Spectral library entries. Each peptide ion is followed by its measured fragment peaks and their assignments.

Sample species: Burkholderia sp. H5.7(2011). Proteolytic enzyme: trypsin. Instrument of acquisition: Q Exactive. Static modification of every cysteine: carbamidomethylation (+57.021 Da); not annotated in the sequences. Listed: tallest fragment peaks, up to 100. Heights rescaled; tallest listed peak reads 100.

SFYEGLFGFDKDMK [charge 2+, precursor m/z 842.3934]
> 120.081|35 immonium F
> 129.103|40 y1-H2O
> 130.086|15 y1-NH3
> 133.061|4
> 136.076|100 immonium Y
> 141.103|3
> 143.118|14
> 147.113|31 y1
> 158.056|4
> 175.119|20
> 185.165|4
> 186.088|4
> 186.125|4
> 193.098|4
> 197.129|4
> 199.181|27
> 207.113|96 a2
> 217.137|11
> 227.176|22
> 235.108|61 b2
> 242.150|4
> 244.093|10
> 244.130|4 int DK
> 245.131|7
> 257.125|4
> 265.119|12 int YE-CO
> 278.154|44 y2
> 283.143|8
> 286.140|8
> 288.203|4
> 293.112|28 int YE
> 297.120|4
> 303.170|3
> 303.699|4
> 342.203|5
> 350.134|36 int YEG
> 353.150|9
> 357.178|18
> 380.161|3 b3-H2O
> 393.183|13 y3
> 398.171|25 b3
> 401.289|13
> 435.225|4
> 467.191|7 int FGFD
> 521.275|28 y4
> 538.317|7
> 563.248|10
> 566.224|10 b5-H2O
> 571.396|17
> 579.291|5 y10²⁺
> 584.231|7 b5
> 595.284|5
> 636.303|16 y5
> 643.809|8 y11²⁺
> 669.323|3
> 670.466|9
> 679.314|4 b6-H2O
> 692.297|4
> 710.315|16
> 719.372|4
> 725.342|16 y12²⁺
> 783.378|14 y6
> 784.508|7
> 785.487|12
> 823.390|3
> 839.952|23
> 840.395|61 y7
> 875.470|13
> 880.420|16
> 900.532|8
> 905.434|4
> 932.984|11
> 956.551|19
> 957.555|34
> 958.546|9
> 987.462|76 y8
> 991.454|8
> 1009.456|8
> 1011.463|5
> 1027.592|21
> 1028.595|35
> 1043.021|10
> 1052.498|11
> 1067.597|12
> 1100.536|19 y9
> 1101.564|3
> 1139.582|5
> 1156.642|10
> 1157.566|74 y10
> 1172.523|11
> 1212.675|9
> 1213.667|29
> 1268.599|9 y11-H2O
> 1269.584|7 y11-NH3
> 1286.616|34 y11
> 1293.693|8
> 1341.711|7
> 1406.641|14 b12
> 1449.674|22 y12
> 1456.740|12
Confidence in the match: very strong